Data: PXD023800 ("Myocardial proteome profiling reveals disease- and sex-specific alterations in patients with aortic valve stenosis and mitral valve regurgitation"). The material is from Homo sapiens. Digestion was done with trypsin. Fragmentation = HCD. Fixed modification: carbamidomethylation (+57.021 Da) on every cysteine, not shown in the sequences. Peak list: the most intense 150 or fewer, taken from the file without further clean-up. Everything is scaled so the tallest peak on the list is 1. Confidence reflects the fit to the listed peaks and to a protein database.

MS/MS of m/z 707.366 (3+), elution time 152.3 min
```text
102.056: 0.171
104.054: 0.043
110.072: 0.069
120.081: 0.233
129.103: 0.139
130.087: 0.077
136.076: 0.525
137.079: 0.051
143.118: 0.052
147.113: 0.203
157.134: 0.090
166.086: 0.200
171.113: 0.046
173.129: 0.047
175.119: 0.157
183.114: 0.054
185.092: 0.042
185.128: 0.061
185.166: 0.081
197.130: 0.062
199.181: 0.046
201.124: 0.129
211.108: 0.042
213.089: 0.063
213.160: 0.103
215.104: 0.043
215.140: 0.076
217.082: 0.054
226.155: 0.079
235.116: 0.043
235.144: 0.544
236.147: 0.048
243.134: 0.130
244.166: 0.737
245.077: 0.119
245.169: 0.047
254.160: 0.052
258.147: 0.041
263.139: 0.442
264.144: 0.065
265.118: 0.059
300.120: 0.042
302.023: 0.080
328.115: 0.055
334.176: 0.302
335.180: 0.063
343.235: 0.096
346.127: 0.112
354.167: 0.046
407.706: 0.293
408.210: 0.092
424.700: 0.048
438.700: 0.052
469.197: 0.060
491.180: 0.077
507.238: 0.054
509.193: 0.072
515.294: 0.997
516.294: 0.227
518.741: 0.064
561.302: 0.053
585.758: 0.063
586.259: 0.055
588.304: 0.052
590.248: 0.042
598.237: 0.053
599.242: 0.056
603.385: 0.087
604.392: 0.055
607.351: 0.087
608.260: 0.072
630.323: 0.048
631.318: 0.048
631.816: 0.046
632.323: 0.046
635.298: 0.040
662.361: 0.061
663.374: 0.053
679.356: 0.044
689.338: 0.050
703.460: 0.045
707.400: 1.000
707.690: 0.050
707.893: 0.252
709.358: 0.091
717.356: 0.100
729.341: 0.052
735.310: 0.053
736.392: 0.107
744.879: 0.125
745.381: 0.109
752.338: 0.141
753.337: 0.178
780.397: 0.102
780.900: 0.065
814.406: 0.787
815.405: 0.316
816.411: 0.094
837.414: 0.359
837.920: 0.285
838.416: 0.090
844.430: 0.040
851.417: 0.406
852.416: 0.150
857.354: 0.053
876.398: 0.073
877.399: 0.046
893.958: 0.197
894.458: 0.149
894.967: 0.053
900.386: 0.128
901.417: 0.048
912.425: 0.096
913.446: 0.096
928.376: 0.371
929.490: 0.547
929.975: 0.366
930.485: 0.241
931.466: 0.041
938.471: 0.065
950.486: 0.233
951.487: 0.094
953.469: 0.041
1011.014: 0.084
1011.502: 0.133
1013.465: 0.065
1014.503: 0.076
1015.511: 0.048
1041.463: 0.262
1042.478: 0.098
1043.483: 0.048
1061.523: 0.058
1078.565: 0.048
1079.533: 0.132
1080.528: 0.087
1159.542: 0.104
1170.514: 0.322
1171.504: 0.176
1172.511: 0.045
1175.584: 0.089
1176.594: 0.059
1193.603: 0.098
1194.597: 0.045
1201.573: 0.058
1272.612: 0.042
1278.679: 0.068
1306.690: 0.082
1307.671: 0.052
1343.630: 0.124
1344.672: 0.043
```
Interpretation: no confident match
Neutral mass: 2119.076 Da